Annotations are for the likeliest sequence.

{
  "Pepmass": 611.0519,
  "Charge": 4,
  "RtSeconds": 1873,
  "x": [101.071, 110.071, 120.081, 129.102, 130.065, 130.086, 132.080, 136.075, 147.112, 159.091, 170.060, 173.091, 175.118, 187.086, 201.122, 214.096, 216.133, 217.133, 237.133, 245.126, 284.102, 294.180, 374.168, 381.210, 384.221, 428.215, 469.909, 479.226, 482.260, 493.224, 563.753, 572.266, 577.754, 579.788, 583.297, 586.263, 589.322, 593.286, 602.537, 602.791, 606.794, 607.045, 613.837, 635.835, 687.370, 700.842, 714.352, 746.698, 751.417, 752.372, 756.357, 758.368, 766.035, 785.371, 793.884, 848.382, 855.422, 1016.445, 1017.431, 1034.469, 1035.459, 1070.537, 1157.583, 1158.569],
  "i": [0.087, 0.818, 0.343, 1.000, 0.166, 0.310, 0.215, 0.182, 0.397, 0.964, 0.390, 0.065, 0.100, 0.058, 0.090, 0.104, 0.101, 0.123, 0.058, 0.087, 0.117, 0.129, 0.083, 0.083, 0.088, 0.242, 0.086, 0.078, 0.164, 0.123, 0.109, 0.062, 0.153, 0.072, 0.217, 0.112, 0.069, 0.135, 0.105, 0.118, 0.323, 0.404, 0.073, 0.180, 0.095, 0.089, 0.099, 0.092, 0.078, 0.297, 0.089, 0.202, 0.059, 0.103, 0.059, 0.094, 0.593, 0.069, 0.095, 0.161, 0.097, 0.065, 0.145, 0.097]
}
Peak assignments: y1 +K 147.112; y2 +F 294.180; y3 +S 381.210; y4 +T 482.260; y6 +FE 758.368; y7 +P 855.422; y7++ 428.215; y9 +SK 1070.537; y10 +S 1157.583; y11++ +L 635.835; y12+++ +H 469.909; y18+++ 714.352; y19+++ +N 752.372; b8 1034.469; b9++ +H 586.263; b13++ 793.884; y1-H2O 129.102; y1-NH3 130.086; y5-H2O 593.286; b2-NH3 284.102; b8-H2O 1016.445; b8-NH3 1017.431; b9-NH3++ 577.754; b13-NH3++ 785.371; precursor-NH3++++ 606.794; int. LS 201.122; int. SK 216.133; int. PF-CO 217.133; int. PF 245.126; int. PFE 374.168; immonium H 110.071; immonium F 120.081; immonium Y 136.075; immonium W 159.091; precursor-NH3++++ isotope 607.045
Sequence: WNYRPESTHLSSKPFETSFK
Match probability: 0.99
PTMs: none; Chemical formula: C112H161N29O33; Calculated monoisotopic mass: 2440.1812 Da; Intensity explained: 73%; Residues the ladder does not order: Y3-T8, S12-K13, F15-E16

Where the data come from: Enzyme: trypsin. Spectrometer: Q Exactive HF-X.